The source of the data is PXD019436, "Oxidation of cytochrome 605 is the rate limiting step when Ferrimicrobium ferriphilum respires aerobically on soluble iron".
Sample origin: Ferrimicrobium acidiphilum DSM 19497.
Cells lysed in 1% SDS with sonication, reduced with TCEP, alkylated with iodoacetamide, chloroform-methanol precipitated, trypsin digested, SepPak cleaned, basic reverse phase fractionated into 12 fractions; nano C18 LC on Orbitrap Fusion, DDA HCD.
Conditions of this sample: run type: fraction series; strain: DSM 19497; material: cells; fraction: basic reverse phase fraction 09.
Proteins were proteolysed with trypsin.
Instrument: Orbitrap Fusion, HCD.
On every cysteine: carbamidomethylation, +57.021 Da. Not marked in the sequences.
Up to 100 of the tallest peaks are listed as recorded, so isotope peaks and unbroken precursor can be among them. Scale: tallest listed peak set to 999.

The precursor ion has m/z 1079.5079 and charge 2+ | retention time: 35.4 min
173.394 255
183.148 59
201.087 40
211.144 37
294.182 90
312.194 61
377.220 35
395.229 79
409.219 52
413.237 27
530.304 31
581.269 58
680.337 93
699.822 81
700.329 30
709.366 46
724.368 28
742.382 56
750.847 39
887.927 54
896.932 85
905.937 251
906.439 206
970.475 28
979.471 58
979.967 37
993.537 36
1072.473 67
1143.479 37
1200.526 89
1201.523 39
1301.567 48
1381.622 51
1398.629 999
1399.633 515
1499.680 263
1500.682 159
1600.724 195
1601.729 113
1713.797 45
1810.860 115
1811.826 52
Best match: EAFPLTTPTGANYDVGDYAR
Confidence: 0.99
Other contenders: none
Elemental formula: C96H140N24O33; Calculated monoisotopic mass: 2157.0015 Da; Share of listed intensity explained: 84%; Backbone bonds with an ion: 12 of 19; Source protein: Carbon monoxide dehydrogenase large chain (cutL3, A0A0D8FVU5); Location: 388-407; Observed mass: 2157.001 Da; Residues the ladder does not order: E1-A2, G10-A11, N12-D14, G16-D17, Y18-R20
Fragment ions: y3 409.219; y5 581.269; y6 680.337; y9 1072.473; y11 1200.526; y12 1301.567; y13 1398.629; y13++ 699.822; y14 1499.680; y15 1600.724; y16 1713.797; y17 1810.860; y17++ 905.937; y18++ 979.471; b2 201.087; y17-H2O++ 896.932; y18-H2O++ 970.475; b7-H2O 742.382; PL-CO internal 183.148; PL internal 211.144; PLT-H2O internal 294.182; PLT internal 312.194; PLTT internal 413.237; y13++ M+1 700.329; y17++ M+1 906.439; y18++ M+1 979.967; y11 M+1 1201.523; y13 M+1 1399.633; y14 M+1 1500.682; y15 M+1 1601.729